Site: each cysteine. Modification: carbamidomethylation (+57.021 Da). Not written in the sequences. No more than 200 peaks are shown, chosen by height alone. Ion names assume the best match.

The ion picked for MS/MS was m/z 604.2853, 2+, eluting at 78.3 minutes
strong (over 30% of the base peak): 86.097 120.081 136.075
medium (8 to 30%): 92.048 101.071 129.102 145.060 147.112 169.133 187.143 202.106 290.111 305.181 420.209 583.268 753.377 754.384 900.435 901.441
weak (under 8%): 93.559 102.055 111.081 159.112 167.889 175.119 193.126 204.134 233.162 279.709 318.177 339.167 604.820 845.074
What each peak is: 147.112 [y_1+ +K], 204.134 [y_2+ +G], 305.181 [y_3+ +T], 420.209 [y_4+ +D], 583.268 [y_5+ +Y], 753.377 [y_7+ +GL], 900.435 [y_8+ +F], 145.060 [b_2+ +GS], 129.102 [y_1-H2O+], 290.111 [b_3-H2O+], 86.097 [Imm-L/I], 120.081 [Imm-F], 136.075 [Imm-Y], 754.384 [y_7+ isotope], 901.441 [y_8+ isotope]
Call: GSYFGLYDTGK [99%]
Modifications: none; Formula: C56H78N12O18; Theoretical neutral mass: 1206.5557 Da; Explained intensity: 70%; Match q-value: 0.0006; Neutral mass: 1206.556 Da; Order not fixed by the main ion series: G1-S2, G5-L6

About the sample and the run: Sample details: organism: bacterioplankton community (unclassified bacteria); material: seawater, 0.2-3 µm filter fraction (free-living bacteria); setting: coastal North Sea, 1 m depth, spring phytoplankton bloom; time: sampling day 7; time of day: 9 pm (late); fraction: gel slice 20. enzyme=trypsin. Acquired on Q Exactive with HCD.